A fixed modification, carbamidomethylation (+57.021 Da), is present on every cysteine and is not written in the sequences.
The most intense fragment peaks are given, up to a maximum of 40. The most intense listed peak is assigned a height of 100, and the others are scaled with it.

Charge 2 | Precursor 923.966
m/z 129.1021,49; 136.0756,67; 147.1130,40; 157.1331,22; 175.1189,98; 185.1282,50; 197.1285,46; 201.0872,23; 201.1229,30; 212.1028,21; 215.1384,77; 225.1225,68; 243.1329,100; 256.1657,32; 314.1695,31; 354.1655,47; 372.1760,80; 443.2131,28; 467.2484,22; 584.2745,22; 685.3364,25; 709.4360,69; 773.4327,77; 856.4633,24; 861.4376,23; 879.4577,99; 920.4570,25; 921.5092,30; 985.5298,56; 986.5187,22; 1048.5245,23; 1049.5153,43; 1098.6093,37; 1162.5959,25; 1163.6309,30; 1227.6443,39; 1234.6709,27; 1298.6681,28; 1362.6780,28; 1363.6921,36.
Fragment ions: y1 (175.1189), y7 (773.4327), y8 (920.4570), y9 (1049.5153), y10 (1162.5959), y12 (1362.6780), b2 (243.1329), b3 (372.1760), b6 (685.3364), y7-CH4SO (709.4360), y11-CH4SO (1227.6443), y12-CH4SO (1298.6681), b2-H2O (225.1225), b3-H2O (354.1655), b4-H2O (467.2484), a2 (215.1384), internal LA-CO (157.1331), internal LA (185.1282), internal AE (201.0872), internal ELA (314.1695), internal ELAE (443.2131), y12 isotope (1363.6921)
Possible identities:
1. EIELAEIEM(+15.99)PGLM(+15.99)AIR	0.95
Theoretical neutral mass: 1845.9216 Da
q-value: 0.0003

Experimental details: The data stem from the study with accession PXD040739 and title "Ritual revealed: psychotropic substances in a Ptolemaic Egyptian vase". Pulverized pottery (25 mg) extracted with TEAB, 50% acetonitrile and acetonitrile, then C18 desalted; or digested with trypsin on S-Trap after 5% SDS lysis. LC-MS/MS on a Q Exactive Plus. Sample conditions: material: archaeological vase residue (pulverized pottery); extract: SDS digest with trypsin (S-Trap). Cleavage enzyme: trypsin. Instrument: Q Exactive Plus, HCD.